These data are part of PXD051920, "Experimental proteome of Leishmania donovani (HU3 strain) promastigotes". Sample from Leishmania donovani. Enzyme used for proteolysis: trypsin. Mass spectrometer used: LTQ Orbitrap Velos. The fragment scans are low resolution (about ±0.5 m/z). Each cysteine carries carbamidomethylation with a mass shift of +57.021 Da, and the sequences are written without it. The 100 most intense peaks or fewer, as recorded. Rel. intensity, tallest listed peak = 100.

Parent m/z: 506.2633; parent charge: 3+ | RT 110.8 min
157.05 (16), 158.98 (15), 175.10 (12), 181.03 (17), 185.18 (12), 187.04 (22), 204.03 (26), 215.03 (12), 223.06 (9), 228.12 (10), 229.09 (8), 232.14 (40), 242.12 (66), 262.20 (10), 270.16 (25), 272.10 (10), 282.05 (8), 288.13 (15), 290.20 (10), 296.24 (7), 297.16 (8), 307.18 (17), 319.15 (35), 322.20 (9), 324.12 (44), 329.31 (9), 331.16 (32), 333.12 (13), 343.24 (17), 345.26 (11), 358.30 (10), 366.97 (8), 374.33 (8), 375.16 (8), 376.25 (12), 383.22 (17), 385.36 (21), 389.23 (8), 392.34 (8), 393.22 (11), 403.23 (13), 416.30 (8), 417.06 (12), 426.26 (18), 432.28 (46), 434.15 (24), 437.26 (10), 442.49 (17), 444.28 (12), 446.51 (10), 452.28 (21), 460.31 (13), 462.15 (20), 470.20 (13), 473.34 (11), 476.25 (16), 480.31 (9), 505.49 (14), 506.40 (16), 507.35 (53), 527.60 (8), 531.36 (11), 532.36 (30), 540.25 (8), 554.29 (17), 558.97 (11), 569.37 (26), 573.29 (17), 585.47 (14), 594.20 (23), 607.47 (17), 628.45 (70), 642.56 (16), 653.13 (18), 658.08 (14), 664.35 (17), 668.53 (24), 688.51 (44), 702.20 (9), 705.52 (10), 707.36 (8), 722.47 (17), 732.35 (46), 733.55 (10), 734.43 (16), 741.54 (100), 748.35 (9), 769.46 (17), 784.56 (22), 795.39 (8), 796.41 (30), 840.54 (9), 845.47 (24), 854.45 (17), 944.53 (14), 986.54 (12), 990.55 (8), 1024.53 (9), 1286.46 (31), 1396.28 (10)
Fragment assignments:
175.10,y(1)
262.20,y(2)
319.15,y(3)
432.28,y(4)
569.37,y(5)
732.35,y(6)
366.97,y(6)²⁺
845.47,y(7)
944.53,y(8)
232.14,b(2)
331.16,b(3)
573.29,b(5)
393.22,b(7)²⁺
628.45,b(11)²⁺
204.03,a(2)
Candidate: CAVNQVLYHLGSR
Est. probability: 99%
Modified residues: only the fixed ones
Chemical formula: C65H105N21O19S
Calculated mass: 1515.7616 Da
Precursor neutral mass: 1515.768 Da
Residues whose order the peaks leave open: C1-A2, N4-Q5